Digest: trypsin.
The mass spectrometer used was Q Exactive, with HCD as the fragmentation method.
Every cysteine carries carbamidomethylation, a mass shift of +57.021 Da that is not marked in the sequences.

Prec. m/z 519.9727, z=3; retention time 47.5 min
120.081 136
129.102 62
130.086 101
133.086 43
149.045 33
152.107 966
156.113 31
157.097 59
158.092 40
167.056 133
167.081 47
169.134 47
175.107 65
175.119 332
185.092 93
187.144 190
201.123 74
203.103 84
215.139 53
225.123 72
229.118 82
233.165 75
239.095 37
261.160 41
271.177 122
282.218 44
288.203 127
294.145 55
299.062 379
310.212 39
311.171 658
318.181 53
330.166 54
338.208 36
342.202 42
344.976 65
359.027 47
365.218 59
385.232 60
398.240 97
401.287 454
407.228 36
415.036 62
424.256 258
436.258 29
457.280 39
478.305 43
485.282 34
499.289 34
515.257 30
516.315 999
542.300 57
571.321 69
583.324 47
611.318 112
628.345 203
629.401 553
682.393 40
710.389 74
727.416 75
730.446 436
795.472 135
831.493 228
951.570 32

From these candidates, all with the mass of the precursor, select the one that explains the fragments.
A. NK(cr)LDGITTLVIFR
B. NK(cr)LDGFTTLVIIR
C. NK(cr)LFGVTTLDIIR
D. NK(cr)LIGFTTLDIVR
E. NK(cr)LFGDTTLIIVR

Selected: C, NK(cr)LFGVTTLDIIR. Matches (b and y ions) = 3 for A, 5 for B, 12 for C, 3 for D and 5 for E.

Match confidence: 99%
Fragment matches: 120.081 = Imm-F | 129.102 = int GV-CO | 157.097 = int GV | 158.092 = y1-NH3 | 175.107 = int TT-CO | 175.119 = y1 | 185.092 = int TT-H2O | 187.144 = int TL-CO | 201.123 = int VT | 203.103 = int TT | 215.139 = int TL | 229.118 = int LD | 233.165 = int LF-CO | 261.160 = int LF | 271.177 = y2-NH3 | 282.218 = int K(cr)L-CO | 288.203 = y2 | 294.145 = b2-NH3 | 310.212 = int K(cr)L | 311.171 = b2 | 318.181 = int LFG | 330.166 = int TLD | 342.202 = int LDI | 401.287 = y3 | 407.228 = b3-NH3 | 424.256 = b3 | 457.280 = int K(cr)LF | 499.289 = y4-NH3 | 516.315 = y4 | 571.321 = b4 | 611.318 = b5-NH3 | 628.345 = b5 | 629.401 = y5 | 710.389 = b6-NH3 | 727.416 = b6 | 730.446 = y6 | 831.493 = y7